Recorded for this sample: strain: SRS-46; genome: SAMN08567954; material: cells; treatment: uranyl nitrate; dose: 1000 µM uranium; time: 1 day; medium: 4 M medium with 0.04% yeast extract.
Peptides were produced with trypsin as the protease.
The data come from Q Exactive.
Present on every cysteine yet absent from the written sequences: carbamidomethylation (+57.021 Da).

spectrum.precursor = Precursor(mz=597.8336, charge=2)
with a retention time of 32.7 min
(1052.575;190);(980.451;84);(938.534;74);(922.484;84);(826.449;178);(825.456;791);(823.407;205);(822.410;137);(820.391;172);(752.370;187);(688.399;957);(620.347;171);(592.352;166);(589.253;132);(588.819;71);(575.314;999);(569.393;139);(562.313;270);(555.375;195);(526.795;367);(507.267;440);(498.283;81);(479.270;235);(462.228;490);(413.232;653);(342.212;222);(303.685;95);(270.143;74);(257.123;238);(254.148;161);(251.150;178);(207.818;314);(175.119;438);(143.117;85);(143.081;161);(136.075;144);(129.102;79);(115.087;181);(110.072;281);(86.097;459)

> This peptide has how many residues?
It contains 12 residues.

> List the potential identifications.
#1 AAGGLHIIGTER - 99%

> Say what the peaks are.
575.314 → y5
688.399 → y6
825.456 → y7
413.232 → y7²⁺
462.228 → y4
86.097 → immonium L/I
507.267 → b6
175.119 → y1
526.795 → y10²⁺
110.072 → immonium H
562.313 → y11²⁺
257.123 → b4
479.270 → a6
1052.575 → y10
115.087 → a2
251.150 → internal LH
620.347 → b7
592.352 → a7
143.081 → b2
498.283 → y9²⁺
938.534 → y8
588.819 → precursor-H2O²⁺